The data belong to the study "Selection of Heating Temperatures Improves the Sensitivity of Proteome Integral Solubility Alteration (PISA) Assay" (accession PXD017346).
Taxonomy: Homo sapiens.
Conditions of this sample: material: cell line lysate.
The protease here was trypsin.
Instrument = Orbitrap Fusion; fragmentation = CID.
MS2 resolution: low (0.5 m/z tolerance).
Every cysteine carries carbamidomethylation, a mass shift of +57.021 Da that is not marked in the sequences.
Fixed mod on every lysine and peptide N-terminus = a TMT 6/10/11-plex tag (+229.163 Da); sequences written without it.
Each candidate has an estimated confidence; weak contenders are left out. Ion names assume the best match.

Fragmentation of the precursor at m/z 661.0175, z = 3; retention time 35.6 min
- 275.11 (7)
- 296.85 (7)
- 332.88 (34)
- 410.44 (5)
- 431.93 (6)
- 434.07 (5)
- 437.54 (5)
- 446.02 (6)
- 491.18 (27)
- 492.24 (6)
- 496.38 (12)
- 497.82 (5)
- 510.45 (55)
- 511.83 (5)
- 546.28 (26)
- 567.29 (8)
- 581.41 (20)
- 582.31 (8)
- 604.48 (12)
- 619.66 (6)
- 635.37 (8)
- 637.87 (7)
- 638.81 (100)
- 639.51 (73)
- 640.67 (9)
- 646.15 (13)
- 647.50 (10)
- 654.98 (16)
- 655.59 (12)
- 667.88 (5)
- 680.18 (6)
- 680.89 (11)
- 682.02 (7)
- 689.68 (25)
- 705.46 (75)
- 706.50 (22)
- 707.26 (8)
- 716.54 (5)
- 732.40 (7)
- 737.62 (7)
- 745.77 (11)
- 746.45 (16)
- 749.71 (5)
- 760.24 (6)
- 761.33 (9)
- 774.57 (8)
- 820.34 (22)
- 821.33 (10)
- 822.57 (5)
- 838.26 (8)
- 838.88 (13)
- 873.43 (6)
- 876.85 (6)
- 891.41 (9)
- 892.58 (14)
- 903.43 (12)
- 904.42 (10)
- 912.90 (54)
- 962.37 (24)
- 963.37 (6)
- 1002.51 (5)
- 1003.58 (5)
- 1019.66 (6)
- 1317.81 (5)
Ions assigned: y3 +QMR at 434.07; y4 +G at 491.18; y5 +I at 604.48; y6 +T at 705.46; y7 +D at 820.34; y8 +A at 891.41; y9 +A at 962.37; y12 +LIE at 1317.81; b2^2 +YR at 275.11; b3^2 +D at 332.88; b6 +LIE at 1019.66; b6^2 at 510.45; b8^2 +AA at 581.41; b9^2 +D at 638.81; b10^2 +T at 689.68; b11^2 +I at 745.77; b12^2 +G at 774.57; b13^2 +Q at 838.88; b6-NH3 at 1002.51; y10^2 or b7^2 at 546.28; precursor-H2O^3 at 654.98; y4 isotope at 492.24; y6 isotope at 706.50; y7 isotope at 821.33; y9 isotope at 963.37
Potential peptides:
#1 YRDLIEAADTIGQMR - 0.99
Modifications: only the fixed ones
Chemical formula: C82[13C]4H142N23[15N]O27S
Monoisotopic mass: 1980.0302 Da
Precursor error: +0.3 ppm
Intensity explained: 57%
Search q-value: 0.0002
Protein: Conserved oligomeric Golgi complex subunit 1 (COG1, Q8WTW3)
Taxon: Homo sapiens